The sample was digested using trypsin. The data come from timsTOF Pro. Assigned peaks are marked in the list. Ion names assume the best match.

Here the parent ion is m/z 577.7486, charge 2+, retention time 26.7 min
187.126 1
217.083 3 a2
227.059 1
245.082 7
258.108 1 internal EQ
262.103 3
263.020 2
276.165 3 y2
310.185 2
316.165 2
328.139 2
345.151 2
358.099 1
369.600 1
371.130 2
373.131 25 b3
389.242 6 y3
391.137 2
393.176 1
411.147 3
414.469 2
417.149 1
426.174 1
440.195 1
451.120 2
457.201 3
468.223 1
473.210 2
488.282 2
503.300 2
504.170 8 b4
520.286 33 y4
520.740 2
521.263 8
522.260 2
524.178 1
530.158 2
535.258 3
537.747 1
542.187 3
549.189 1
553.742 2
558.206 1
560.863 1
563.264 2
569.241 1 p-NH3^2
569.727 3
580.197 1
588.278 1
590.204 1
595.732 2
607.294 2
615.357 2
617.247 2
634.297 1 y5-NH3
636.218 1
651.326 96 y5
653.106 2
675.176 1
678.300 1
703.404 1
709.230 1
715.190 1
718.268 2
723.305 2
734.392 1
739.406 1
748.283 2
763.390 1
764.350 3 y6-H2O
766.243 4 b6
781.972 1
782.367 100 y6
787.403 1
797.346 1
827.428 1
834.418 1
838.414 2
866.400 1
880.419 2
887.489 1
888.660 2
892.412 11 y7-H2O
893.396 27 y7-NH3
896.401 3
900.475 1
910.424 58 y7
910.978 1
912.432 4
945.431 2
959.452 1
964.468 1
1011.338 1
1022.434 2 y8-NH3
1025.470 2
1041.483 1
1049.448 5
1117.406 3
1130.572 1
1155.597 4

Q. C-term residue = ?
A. R = arginine.

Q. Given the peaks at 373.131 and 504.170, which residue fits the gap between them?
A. gap=131.039; residue=methionine (M); residue mass=131.040

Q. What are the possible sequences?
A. DEQMMMLTR (confidence 0.99)

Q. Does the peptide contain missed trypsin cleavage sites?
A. No missed sites.